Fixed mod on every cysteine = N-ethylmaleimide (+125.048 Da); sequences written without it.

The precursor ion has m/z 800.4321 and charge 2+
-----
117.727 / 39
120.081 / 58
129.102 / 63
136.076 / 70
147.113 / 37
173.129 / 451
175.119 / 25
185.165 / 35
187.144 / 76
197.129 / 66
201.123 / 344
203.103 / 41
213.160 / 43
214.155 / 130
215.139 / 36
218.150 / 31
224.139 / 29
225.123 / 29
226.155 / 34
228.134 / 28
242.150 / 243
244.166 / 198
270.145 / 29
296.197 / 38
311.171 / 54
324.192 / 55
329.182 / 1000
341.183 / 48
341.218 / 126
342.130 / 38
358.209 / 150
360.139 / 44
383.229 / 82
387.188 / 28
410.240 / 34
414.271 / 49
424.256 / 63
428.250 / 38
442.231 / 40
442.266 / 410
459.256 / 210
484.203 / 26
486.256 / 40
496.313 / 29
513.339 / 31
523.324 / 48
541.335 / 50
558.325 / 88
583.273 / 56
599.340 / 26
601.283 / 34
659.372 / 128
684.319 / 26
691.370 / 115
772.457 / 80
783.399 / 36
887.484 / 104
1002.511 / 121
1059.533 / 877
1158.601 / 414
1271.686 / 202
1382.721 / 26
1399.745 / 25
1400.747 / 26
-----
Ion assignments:
mz,ion
329.182,b3
1059.533,y10
173.129,a2
1158.601,y11
442.266,b4
201.123,b2
242.150,internal-IQ
459.256,y4
1271.686,y12
244.166,y2
358.209,y3
214.155,internal-IQ-28
659.372,y6
341.218,internal-QLV
1002.511,y9
691.370,y13-18^2
887.484,y8
558.325,y5
772.457,y7
187.144,internal-LT-28
197.129,internal-LT-18
129.102,y1-18
424.256,b4-18
311.171,b3-18
541.335,b5
414.271,a4
523.324,b5-18
341.183,y3-17
213.160,internal-LV
442.231,y4-17
147.113,y1
215.139,internal-LT
185.165,internal-LV-28
226.155,y2-18
513.339,a5
1382.721,y13-17
1400.747,y13 isotope
1399.745,y13
Top hit: SIQLVGDDLTVTNPK (99%)
Modifications: none; Error: -1.2 ppm; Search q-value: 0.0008; Protein match: Enolase (enol-1, Q27527); Residues the ladder does not order: S1-I2

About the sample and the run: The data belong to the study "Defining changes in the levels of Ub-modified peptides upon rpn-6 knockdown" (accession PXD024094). Biological source: Caenorhabditis elegans. Worms lysed in urea, trypsin digested, diGly (K-ε-GG) antibody enrichment of Ub-peptides, C18 StageTip cleanup, label-free LC-MS/MS on Q Exactive Plus. Recorded for this sample: material: whole worms; genotype: wild type; time: day 5 of adulthood; extract: diGly (K-ε-GG) peptide enrichment; treatment: vector RNAi (control). Enzyme: trypsin. Peptide fragmentation: HCD.